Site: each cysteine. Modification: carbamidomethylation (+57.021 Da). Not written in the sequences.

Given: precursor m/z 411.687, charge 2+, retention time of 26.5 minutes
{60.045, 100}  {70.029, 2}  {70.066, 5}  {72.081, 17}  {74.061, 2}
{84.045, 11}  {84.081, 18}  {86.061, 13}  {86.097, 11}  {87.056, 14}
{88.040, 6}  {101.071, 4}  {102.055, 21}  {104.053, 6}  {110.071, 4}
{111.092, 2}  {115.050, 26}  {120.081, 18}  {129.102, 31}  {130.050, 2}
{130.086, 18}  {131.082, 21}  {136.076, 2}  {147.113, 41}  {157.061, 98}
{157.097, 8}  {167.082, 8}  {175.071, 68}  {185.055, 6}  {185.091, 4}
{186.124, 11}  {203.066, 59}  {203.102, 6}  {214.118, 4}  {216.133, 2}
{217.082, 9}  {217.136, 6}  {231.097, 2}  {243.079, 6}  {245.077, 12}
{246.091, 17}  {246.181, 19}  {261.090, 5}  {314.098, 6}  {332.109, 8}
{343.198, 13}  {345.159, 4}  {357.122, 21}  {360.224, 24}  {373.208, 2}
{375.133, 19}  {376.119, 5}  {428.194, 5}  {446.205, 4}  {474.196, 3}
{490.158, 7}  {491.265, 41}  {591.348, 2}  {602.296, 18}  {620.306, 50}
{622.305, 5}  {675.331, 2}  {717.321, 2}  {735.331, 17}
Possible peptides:
  SDEMNVK 0.99
Modifications: none | Bonds covered: 6 of 6 | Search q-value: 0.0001 | Protein: Myosin light polypeptide 6 (Myl6, Q60605) | Protein positions: 57-63 | Taxon: Mus musculus | Measured neutral mass: 821.359 Da
Fragment matches:
60.05	a1
72.08	imm V
84.05	imm E-18
84.08	imm K-17
87.06	imm N
88.04	imm D
102.06	imm E
104.05	imm M
129.10	y1-18
130.09	y1-17
147.11	y1
175.07	a2
185.06	b2-18
186.12	int NV-28
203.07	b2
214.12	int NV
217.08	int DE-28
243.08	int EM-18
245.08	int DE
246.09	int MN
246.18	y2
261.09	int EM
314.10	b3-18
332.11	b3
343.20	y3-17
345.16	int MNV
357.12	int EMN-18
360.22	y3
375.13	int EMN
376.12	int DEM
490.16	int DEMN
491.27	y4
602.30	y5-18
620.31	y5
717.32	y6-18
735.33	y6

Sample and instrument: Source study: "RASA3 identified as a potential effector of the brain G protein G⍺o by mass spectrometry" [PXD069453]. The sample under study is from Mus musculus. Proteins were subjected to digestion with trypsin. The instrument was Q Exactive Plus.